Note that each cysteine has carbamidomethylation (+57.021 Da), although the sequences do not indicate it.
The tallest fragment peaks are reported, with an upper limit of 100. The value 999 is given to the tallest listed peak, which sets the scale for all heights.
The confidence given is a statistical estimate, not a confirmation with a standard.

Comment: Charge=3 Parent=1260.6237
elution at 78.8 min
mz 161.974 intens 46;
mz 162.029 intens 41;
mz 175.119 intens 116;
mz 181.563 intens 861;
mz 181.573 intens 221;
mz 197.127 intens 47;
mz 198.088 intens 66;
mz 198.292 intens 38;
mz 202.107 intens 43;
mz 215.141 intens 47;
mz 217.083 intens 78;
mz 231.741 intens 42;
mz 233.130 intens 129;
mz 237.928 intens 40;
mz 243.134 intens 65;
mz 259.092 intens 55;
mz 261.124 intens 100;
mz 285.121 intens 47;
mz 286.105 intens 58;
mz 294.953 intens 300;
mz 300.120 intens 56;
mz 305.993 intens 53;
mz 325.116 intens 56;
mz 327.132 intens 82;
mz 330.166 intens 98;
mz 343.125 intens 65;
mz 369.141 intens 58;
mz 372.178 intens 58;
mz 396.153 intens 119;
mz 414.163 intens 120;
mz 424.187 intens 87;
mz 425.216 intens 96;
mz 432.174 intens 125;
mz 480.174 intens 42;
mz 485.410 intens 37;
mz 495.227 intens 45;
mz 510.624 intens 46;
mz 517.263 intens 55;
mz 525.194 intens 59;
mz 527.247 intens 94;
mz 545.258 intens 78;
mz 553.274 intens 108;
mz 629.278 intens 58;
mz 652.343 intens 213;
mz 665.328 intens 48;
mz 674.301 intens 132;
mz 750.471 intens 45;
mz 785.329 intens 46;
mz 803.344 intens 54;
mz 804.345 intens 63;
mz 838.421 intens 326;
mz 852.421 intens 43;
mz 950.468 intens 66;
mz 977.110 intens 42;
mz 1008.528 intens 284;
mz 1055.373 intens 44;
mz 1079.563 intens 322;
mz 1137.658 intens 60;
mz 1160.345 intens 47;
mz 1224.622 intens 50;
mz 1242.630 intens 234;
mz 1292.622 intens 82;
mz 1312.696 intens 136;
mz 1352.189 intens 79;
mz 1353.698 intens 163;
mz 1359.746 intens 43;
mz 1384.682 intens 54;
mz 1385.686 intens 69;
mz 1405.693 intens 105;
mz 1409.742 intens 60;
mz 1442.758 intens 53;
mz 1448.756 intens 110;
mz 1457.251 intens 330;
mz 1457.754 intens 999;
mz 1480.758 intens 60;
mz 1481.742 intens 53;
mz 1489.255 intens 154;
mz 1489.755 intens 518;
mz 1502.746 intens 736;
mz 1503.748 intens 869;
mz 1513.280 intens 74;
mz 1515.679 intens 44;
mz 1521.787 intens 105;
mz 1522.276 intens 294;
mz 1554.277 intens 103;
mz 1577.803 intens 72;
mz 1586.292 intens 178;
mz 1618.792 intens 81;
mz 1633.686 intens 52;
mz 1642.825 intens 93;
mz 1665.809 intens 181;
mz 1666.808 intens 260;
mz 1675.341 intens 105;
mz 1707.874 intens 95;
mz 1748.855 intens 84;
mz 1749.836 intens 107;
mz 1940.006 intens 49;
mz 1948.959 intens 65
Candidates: {"AGSSELEEPIAIRPTSETVM(+15.99)YPYYAK(+42.01)WVQSYR": "99%"}
Elemental formula: C171H255N41O54S
Mass error: +8.0 ppm
Share of listed intensity explained: 57%
Protein: Putative proline--tRNA ligase YHR020W (YHR020W, P38708)
Residues: 278-309
Species: Saccharomyces cerevisiae
Neutral mass: 3778.849 Da
Fragment assignments: 175.119 = y(1) | 198.088 = b(3)-H2O | 285.121 = b(4)-H2O | 330.166 = int. SEL | 372.178 = int. ELE | 414.163 = b(5)-H2O | 424.187 = int. YPY | 425.216 = y(3) | 432.174 = b(5) | 495.227 = int. PYYA | 517.263 = a(6) | 527.247 = b(6)-H2O | 545.258 = b(6) | 553.274 = y(4) | 652.343 = y(5) | 665.328 = int. PYYAK(+42.01) | 674.301 = b(7) | 785.329 = b(8)-H2O | 803.344 = b(8) | 838.421 = y(6) | 1008.528 = y(7) | 1079.563 = y(8) | 1224.622 = y(9)-H2O | 1242.630 = y(9) | 1353.698 = b(13) | 1405.693 = y(10) | 1457.251 = y(24)-CH4SO 2+ | 1457.754 = y(24)-CH4SO 2+ isotope | 1489.255 = y(24) 2+ | 1489.755 = y(24) 2+ isotope | 1502.746 = y(11) | 1503.748 = y(11) isotope | 1665.809 = y(12) | 1666.808 = y(12) isotope | 1748.855 = y(13)-CH4SO | 1948.959 = y(15)-CH4SO

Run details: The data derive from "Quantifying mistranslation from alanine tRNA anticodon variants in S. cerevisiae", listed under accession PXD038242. The sample was obtained from Saccharomyces cerevisiae. Conditions of this sample: material: cells; medium: medium lacking leucine and uracil. The digest was prepared with trypsin. The instrument was Orbitrap Eclipse, and the fragmentation method was HCD.